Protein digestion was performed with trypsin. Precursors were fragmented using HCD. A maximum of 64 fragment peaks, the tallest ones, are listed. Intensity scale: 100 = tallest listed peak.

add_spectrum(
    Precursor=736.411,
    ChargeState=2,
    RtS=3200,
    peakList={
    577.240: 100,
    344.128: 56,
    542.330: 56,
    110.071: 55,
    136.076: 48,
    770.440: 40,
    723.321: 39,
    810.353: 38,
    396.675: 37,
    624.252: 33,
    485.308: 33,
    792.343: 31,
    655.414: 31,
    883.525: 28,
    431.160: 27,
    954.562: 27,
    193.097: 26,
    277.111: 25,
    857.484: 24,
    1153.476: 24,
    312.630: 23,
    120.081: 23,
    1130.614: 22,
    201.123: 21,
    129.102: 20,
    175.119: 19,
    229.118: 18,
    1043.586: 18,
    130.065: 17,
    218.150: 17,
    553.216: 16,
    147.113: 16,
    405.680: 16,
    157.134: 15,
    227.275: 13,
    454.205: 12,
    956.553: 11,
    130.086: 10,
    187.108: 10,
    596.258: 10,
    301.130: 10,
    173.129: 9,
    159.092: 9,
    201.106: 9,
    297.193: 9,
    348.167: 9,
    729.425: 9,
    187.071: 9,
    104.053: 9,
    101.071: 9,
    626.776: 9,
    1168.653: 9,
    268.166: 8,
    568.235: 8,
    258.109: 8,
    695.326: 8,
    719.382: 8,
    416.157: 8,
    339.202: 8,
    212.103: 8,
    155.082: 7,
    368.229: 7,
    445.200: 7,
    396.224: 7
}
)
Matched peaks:
ion	m/z
y1 +R	175.119
y6	729.425
y7 +Q	857.484
y8 +V	956.553
y9 +S	1043.586
y10 +S	1130.614
b2 +ID	229.118
a2	201.123
Imm-Q	101.071
Call: IDLSSVQNVEVLR
Certainty: fairly confident
Elemental formula: C63H110N18O22; Theoretical neutral mass: 1470.8042 Da; Explained intensity: 12%; Cleavages seen: 7 of 12; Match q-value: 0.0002; Precursor neutral mass: 1470.807 Da; Residues whose order the peaks leave open: I1-D2, N8-L12